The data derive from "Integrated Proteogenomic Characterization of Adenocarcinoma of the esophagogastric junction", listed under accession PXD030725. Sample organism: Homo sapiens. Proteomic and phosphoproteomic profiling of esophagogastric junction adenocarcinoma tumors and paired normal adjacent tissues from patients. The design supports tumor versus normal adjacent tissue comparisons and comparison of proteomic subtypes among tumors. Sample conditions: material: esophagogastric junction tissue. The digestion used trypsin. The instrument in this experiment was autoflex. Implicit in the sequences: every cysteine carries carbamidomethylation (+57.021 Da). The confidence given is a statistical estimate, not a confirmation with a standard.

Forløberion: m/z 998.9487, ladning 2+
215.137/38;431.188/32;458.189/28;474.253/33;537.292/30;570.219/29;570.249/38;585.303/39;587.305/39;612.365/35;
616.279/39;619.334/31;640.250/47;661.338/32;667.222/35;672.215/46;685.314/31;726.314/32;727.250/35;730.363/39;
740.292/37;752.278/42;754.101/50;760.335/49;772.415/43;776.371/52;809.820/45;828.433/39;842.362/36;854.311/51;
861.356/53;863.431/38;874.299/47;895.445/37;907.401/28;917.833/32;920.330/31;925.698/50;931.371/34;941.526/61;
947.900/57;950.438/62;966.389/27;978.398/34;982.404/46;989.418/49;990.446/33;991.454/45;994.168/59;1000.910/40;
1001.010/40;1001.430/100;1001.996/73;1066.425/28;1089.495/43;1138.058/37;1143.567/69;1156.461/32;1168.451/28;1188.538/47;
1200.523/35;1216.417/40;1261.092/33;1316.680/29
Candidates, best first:
1. REAVCIVLSDDTCSDEK, probability 90%
PTMs: only the fixed ones
Formula: C79H133N23O33S2
Intensity explained: 14%
Cleavages seen: 6 of 16
From protein: Transitional endoplasmic reticulum ATPase (VCP, P55072)
Species: Homo sapiens
Matched peaks:
* 616.279 = b5
* 760.335 = b13++
* 828.433 = b7
* 854.311 = y7
* 861.356 = b15++
* 941.526 = b8
* 1143.567 = b10